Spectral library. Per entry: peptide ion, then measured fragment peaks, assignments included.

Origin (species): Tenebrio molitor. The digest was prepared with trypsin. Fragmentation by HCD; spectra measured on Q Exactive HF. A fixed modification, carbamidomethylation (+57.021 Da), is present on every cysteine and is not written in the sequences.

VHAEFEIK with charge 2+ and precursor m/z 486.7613
110.072, 601 [H immonium] / 120.081, 447 [F immonium]
127.087, 130 / 129.103, 1000 [y1-H2O]
130.087, 363 [y1-NH3] / 136.076, 482
143.118, 528 / 147.113, 626 [y1]
157.097, 83 / 157.134, 423
158.093, 462 / 159.077, 87
166.061, 345 / 173.129, 118
175.119, 738 / 185.128, 149
185.165, 148 / 186.088, 132
186.125, 81 / 187.108, 253
197.129, 89 / 198.124, 200
199.180, 112 / 200.140, 84
201.049, 102 / 201.071, 141
201.124, 81 / 209.105, 122
209.140, 136 [a2] / 218.150, 188
220.108, 202 / 228.134, 129
237.135, 410 [b2] / 240.134, 193
242.187, 132 [y2-H2O] / 260.197, 365 [y2]
270.181, 138 / 271.176, 216
272.172, 94 / 277.119, 106
322.188, 137 / 331.236, 136
380.199, 89 / 385.706, 99
393.213, 81 / 409.712, 93
437.226, 312 [y7²⁺] / 444.317, 160
477.202, 108 / 497.762, 115
559.322, 134 / 561.298, 123
586.340, 119 / 614.254, 183
660.358, 183 / 687.378, 483
689.364, 210 / 713.323, 103 [b6]
721.364, 138 / 736.388, 324 [y6]
771.390, 153 / 785.417, 229
788.414, 149 / 801.430, 80
Confidence: 0.98

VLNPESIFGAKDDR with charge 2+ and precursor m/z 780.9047
110.072, 137 / 120.081, 270 [F immonium]
127.087, 184 / 129.102, 728
130.087, 170 / 136.076, 1000
147.113, 360 / 157.097, 176
175.119, 334 [y1] / 185.165, 425 [a2]
186.124, 130 / 187.144, 196
198.088, 152 / 199.108, 132
212.103, 146 / 213.160, 417 [b2]
215.139, 135 / 218.150, 109
227.102, 228 / 228.134, 333
235.144, 527 / 240.134, 232
244.165, 238 / 247.108, 179
258.145, 219 / 263.140, 178
265.118, 271 / 290.145, 427 [y2]
292.129, 110 / 293.110, 116
327.203, 116 [b3] / 338.149, 120
343.106, 146 / 350.133, 109
391.197, 139 / 403.160, 238
412.219, 132 / 439.218, 139
460.183, 250 / 469.241, 109
555.807, 246 / 617.807, 472 [y11²⁺]
661.331, 291 [y6] / 674.828, 236 [y12²⁺]
679.386, 138 / 686.363, 290
694.380, 166 / 737.402, 147
800.405, 123 / 808.395, 413 [y7]
870.490, 114 / 882.369, 124
883.369, 139 / 884.553, 120
921.486, 139 [y8] / 981.446, 176
982.457, 306 / 1008.513, 306 [y9]
1070.621, 179 / 1110.603, 185
1137.559, 152 [y10] / 1138.544, 268
1234.608, 664 [y11] / 1260.605, 132
Confidence: 0.99

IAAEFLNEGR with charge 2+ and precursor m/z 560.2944
110.072, 750 / 120.081, 687 [F immonium]
129.066, 89 / 129.102, 1000
130.065, 99 / 130.087, 211
133.043, 77 / 136.076, 599
143.082, 94 / 147.113, 331
157.134, 484 [a2] / 158.092, 94 [y1-NH3]
159.092, 170 / 166.061, 136
169.134, 78 / 173.092, 99
173.128, 284 / 175.119, 445 [y1]
183.149, 105 / 185.128, 604 [b2]
185.165, 101 / 187.144, 109
197.128, 129 / 199.181, 74
201.087, 145 / 201.123, 145
211.144, 81 / 212.102, 96
213.068, 82 / 215.139, 128
229.117, 80 / 232.140, 162 [y2]
233.165, 129 / 234.023, 136
234.124, 82 / 240.134, 102
241.062, 111 / 244.095, 95
251.150, 196 / 256.166, 138 [b3]
270.123, 83 / 272.125, 87 [internal-AAE]
287.134, 148 / 322.188, 78
349.028, 136 / 357.253, 87
369.123, 153 / 409.182, 93
475.226, 215 [y4] / 587.294, 304
588.307, 407 [y5] / 616.391, 76
634.332, 421 / 679.349, 88
732.373, 149 / 734.358, 85
735.378, 538 [y6] / 761.374, 108
792.445, 95 / 864.423, 288 [y7]
888.458, 82 / 917.463, 154
935.458, 714 [y8] / 1006.495, 387 [y9]
Confidence: 0.99

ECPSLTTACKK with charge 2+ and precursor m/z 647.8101
110.072, 80 / 113.071, 189
126.055, 63 / 129.066, 526
129.103, 294 [y1-H2O] / 130.087, 69 [y1-NH3]
131.082, 117 / 141.066, 228
143.118, 63 / 147.077, 376
147.113, 139 [y1] / 153.067, 52
157.098, 98 / 167.082, 82
173.093, 97 / 173.129, 54
175.119, 163 / 181.061, 64
185.093, 116 / 212.104, 121
244.074, 166 / 244.166, 139
262.087, 133 [a2] / 272.070, 220 [b2-H2O]
273.052, 58 / 274.189, 64
280.168, 63 / 282.109, 60
289.133, 80 / 290.081, 276 [b2]
299.136, 55 / 302.573, 82
424.256, 55 / 435.238, 143 [y3]
438.147, 87 / 456.153, 57 [b4-H2O]
503.275, 513 [y9²⁺] / 506.277, 89 [y4]
547.304, 134 / 573.249, 259
583.288, 95 [y10²⁺] / 595.755, 189
596.266, 55 / 607.323, 173 [y5]
630.301, 89 / 638.812, 209 [precursor-H2O²⁺]
639.823, 49 / 662.335, 143
700.949, 60 / 708.374, 354 [y6]
777.357, 78 / 795.434, 170
821.455, 197 [y7] / 859.434, 86
864.389, 262 / 908.489, 236 [y8]
910.472, 56 / 987.532, 56 [y9-H2O]
993.434, 54 / 1005.541, 1000 [y9]
1007.531, 92 / 1050.453, 285
1060.435, 284 / 1091.564, 60
Confidence: 0.99

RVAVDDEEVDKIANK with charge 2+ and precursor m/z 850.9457
110.072, 136 / 120.081, 107
129.102, 589 [y1-H2O] / 147.113, 282 [y1]
175.119, 192 / 176.020, 133
178.053, 231 / 200.393, 107
200.408, 384 / 200.431, 584
226.119, 105 / 228.133, 99
239.114, 290 / 244.129, 148 [y2-NH3]
252.071, 101 / 260.197, 199
261.155, 224 [y2] / 272.170, 137
302.565, 132 / 332.193, 316 [y3]
371.225, 118 / 391.160, 114
446.262, 416 / 539.215, 123
541.307, 161 [b5] / 557.197, 318
574.224, 267 / 575.206, 387
592.238, 249 / 593.327, 159
650.354, 346 / 656.336, 208 [b6]
660.297, 119 / 670.280, 143
676.842, 131 [b12-NH3²⁺] / 677.330, 157
685.349, 101 [b12²⁺] / 685.854, 120 [b12²⁺ M+1]
687.312, 113 / 688.293, 166
705.318, 131 / 720.865, 194 [b13²⁺]
750.344, 102 / 778.391, 108
786.895, 114 / 794.346, 100
798.382, 113 / 802.858, 1000
807.389, 198 / 816.383, 105
832.454, 113 / 833.425, 462
834.401, 392 / 841.921, 184
842.433, 328 [precursor-NH3²⁺] / 842.922, 199
914.424, 162 [b8] / 1013.484, 167 [b9]
1048.474, 162 / 1128.507, 358 [b10]
1238.623, 273 [b11-H2O] / 1239.601, 147 [b11-NH3]
1256.598, 194 [b11] / 1440.714, 120 [b13]
Confidence: 0.99